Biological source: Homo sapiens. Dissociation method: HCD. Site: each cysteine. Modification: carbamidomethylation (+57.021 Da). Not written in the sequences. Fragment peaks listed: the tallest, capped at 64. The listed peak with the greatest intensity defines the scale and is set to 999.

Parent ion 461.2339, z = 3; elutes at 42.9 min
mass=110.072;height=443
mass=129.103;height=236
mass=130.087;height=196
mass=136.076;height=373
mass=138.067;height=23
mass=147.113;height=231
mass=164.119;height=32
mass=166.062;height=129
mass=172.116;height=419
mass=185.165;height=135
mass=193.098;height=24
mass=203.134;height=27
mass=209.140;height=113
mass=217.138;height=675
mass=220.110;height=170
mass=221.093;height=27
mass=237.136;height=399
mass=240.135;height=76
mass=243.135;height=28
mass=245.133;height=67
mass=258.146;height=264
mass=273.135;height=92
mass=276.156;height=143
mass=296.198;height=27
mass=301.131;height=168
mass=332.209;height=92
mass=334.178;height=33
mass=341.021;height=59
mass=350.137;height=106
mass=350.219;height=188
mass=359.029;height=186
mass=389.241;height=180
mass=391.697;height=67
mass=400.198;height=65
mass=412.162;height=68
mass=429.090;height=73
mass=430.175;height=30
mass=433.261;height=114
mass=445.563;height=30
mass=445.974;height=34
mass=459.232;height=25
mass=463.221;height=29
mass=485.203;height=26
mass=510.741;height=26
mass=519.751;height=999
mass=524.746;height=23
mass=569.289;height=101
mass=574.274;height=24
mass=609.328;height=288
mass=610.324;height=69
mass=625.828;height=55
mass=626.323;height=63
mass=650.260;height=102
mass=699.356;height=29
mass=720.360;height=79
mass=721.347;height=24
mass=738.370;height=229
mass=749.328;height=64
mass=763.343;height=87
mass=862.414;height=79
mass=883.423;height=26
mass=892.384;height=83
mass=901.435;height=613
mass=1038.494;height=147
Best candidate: MLVHYEGYLEK
ID confidence: 0.99
Close rivals: nothing close
Monoisotopic mass: 1380.6748 Da | Precursor mass error: +3.7 ppm | Explained intensity: 74% | Protein: Peptidyl-prolyl cis-trans isomerase FKBP14 (FKBP14, Q9NWM8) | Protein positions: 48-58 | Observed mass: 1380.680 Da | Order taken from the database: G7-Y8
Peak identities:
mass=110.072;height=443 (H immonium)
mass=129.103;height=236 (y(1)-H2O)
mass=130.087;height=196 (y(1)-NH3)
mass=136.076;height=373 (Y immonium)
mass=138.067;height=23 (?)
mass=147.113;height=231 (y(1))
mass=164.119;height=32 (?)
mass=166.062;height=129 (?)
mass=172.116;height=419 (?)
mass=185.165;height=135 (?)
mass=193.098;height=24 (int(GY-CO))
mass=203.134;height=27 (?)
mass=209.140;height=113 (int(VH-CO))
mass=217.138;height=675 (a(2))
mass=220.110;height=170 (?)
mass=221.093;height=27 (int(GY))
mass=237.136;height=399 (int(VH))
mass=240.135;height=76 (?)
mass=243.135;height=28 (int(LE))
mass=245.133;height=67 (b(2))
mass=258.146;height=264 (y(2)-H2O)
mass=273.135;height=92 (int(HY-CO))
mass=276.156;height=143 (y(2))
mass=296.198;height=27 (?)
mass=301.131;height=168 (int(HY))
mass=332.209;height=92 (?)
mass=334.178;height=33 (int(GYL))
mass=341.021;height=59 (?)
mass=350.137;height=106 (int(YEG))
mass=350.219;height=188 (int(LVH))
mass=359.029;height=186 (?)
mass=389.241;height=180 (y(3))
mass=391.697;height=67 (?)
mass=400.198;height=65 (int(VHY))
mass=412.162;height=68 (int(HYE-H2O))
mass=429.090;height=73 (?)
mass=430.175;height=30 (int(HYE))
mass=433.261;height=114 (?)
mass=445.563;height=30 (?)
mass=445.974;height=34 (?)
mass=459.232;height=25 (?)
mass=463.221;height=29 (int(EGYL))
mass=485.203;height=26 (?)
mass=510.741;height=26 (y(8)-H2O^2)
mass=519.751;height=999 (y(8)^2)
mass=524.746;height=23 (?)
mass=569.289;height=101 (y(9)^2)
mass=574.274;height=24 (?)
mass=609.328;height=288 (y(5))
mass=610.324;height=69 (?)
mass=625.828;height=55 (y(10)^2)
mass=626.323;height=63 (?)
mass=650.260;height=102 (?)
mass=699.356;height=29 (?)
mass=720.360;height=79 (y(6)-H2O)
mass=721.347;height=24 (y(6)-NH3)
mass=738.370;height=229 (y(6))
mass=749.328;height=64 (?)
mass=763.343;height=87 (?)
mass=862.414;height=79 (?)
mass=883.423;height=26 (y(7)-H2O)
mass=892.384;height=83 (?)
mass=901.435;height=613 (y(7))
mass=1038.494;height=147 (y(8))